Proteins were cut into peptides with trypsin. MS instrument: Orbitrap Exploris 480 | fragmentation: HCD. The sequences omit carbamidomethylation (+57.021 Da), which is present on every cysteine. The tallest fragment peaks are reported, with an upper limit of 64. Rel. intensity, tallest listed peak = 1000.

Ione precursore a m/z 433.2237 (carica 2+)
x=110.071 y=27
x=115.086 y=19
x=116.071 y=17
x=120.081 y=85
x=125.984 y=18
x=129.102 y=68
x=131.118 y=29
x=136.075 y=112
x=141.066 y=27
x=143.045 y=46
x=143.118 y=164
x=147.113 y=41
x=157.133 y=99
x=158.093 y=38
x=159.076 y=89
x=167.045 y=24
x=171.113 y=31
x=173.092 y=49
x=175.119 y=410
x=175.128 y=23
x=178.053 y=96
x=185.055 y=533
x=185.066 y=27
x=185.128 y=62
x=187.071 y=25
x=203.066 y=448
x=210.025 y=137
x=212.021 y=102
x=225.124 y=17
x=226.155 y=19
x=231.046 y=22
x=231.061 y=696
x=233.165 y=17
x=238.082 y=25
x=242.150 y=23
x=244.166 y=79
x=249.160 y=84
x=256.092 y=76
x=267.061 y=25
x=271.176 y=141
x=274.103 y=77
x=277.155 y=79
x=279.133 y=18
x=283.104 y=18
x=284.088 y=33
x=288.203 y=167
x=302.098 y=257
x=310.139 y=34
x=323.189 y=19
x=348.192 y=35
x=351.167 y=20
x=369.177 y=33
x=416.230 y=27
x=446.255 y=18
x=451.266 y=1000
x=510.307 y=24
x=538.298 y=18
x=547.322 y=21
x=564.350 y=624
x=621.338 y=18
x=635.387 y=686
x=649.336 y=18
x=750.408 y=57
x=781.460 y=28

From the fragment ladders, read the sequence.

From precursor m/z 433.2237 and charge 2+, the neutral mass comes to 864.433 Da.

Stepping through the y ions from the C-terminus, beginning from water plus a proton (19.018):
y1 175.119: +156.101 = R
y2 288.203: +113.084 = L/I
y3 451.266: +163.063 = Y
y4 564.350: +113.084 = L/I
y5 635.387: +71.037 = A
y6 750.408: +115.021 = D
The whole peptide (MH+) lies 115.03 above the last y ion, matching D

In the b series, reading runs from the N-terminus and begins at a proton (1.007):
b2 231.061: +230.054 = a mass that would fit D + D
b3 302.098: +71.037 = A

Spectrum assigned to DDALYLR (calc. 864.434 Da). The steps do not tell L from I, so the letters chosen there are not shown by the ladders.

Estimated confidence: 99%
Matched peaks:
mz,ion
136.08,imm(Y)
157.13,int AL-28
158.09,y1-17
159.08,int DA-28
175.12,y1
185.13,int AL
187.07,int DA
203.07,a2
231.06,b2
249.16,int LY-28
271.18,y2-17
274.10,a3
277.16,int LY
284.09,b3-18
288.20,y2
302.10,b3
348.19,int ALY
451.27,y3
547.32,y4-17
564.35,y4
635.39,y5
750.41,y6